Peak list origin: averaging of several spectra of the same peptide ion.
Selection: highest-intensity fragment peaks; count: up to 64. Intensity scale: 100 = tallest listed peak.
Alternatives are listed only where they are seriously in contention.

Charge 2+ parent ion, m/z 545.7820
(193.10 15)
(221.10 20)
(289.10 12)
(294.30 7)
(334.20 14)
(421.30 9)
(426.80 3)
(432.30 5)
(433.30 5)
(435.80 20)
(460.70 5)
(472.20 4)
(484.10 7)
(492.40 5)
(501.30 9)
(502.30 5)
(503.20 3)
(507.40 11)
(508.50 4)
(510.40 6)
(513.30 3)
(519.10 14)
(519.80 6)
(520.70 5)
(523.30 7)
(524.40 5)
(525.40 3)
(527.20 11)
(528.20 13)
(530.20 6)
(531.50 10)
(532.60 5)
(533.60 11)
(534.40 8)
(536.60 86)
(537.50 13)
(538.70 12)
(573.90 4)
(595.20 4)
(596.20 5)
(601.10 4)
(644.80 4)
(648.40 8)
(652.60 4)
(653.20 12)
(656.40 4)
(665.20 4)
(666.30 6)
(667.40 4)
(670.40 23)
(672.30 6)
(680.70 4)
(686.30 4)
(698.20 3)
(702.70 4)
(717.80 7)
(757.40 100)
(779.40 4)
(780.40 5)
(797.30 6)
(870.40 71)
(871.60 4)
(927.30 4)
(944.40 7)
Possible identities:
#1 GYLSYNVFK - firm
Modifications: none; Intensity explained: 59%; Bonds covered: 7 of 8; Protein match: Phospholipid:diacylglycerol acyltransferase (plh1, O94680); Species: Schizosaccharomyces pombe
Explained peaks:
mz,ion
193.10,a2
221.10,b2
294.30,y2
334.20,b3
421.30,b4
435.80,y7 2+
507.40,y4
508.50,y4 iso1
536.60,precursor-H2O 2+
670.40,y5
698.20,b6
757.40,y6
779.40,b7-H2O
780.40,b7-NH3
797.30,b7
870.40,y7
871.60,y7 iso1
944.40,b8

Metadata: Organism of origin: Schizosaccharomyces pombe. Peptide fragmentation: CID. Fragment m/z values are accurate only to about 0.5.